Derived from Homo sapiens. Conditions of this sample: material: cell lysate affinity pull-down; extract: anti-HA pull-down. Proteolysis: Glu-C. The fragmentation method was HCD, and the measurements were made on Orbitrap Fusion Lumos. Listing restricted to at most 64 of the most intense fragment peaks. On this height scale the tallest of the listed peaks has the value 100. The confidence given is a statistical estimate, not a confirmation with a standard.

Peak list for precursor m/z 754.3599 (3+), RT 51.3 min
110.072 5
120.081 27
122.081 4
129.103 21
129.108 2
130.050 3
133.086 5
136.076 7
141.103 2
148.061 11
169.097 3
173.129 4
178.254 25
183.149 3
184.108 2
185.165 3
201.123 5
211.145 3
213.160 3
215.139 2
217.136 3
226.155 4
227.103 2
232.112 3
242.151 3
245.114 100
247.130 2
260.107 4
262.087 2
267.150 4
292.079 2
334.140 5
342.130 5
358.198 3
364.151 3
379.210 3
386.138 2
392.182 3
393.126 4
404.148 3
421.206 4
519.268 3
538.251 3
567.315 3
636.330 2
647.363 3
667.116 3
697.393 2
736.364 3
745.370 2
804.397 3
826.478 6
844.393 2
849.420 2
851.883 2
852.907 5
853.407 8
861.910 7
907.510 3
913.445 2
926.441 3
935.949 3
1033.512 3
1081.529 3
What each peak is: y_1 = 148.061, y_2 = 245.114, y_3 = 392.182, b_2 = 260.107, b_14++ = 804.397, b_15++ = 861.910, y_1-H2O = 130.050, y_2-H2O = 227.103, b_13-NH3++ = 745.370, b_15-H2O++ = 852.907, b_15-NH3++ = 853.407, b_16-H2O++ = 926.441, a_2 = 232.112, internal-SL-CO = 173.129, internal-SL = 201.123, internal-LT = 215.139, internal-TC(+57.02) = 262.087, internal-C(+57.02)M = 292.079, internal-TDF = 364.151, internal-TC(+57.02)M = 393.126, Imm-F = 120.081
Rank 1: QMAKDKVSLTC(+57.02)MITDFFPE (0.90)
Modifications: carbamidomethylation on C11
Formula: C99H157N23O31S3
Calculated monoisotopic mass: 2260.0578 Da
Intensity explained: 54%
Backbone bonds with an ion: 6 of 18
Observed mass: 2260.058 Da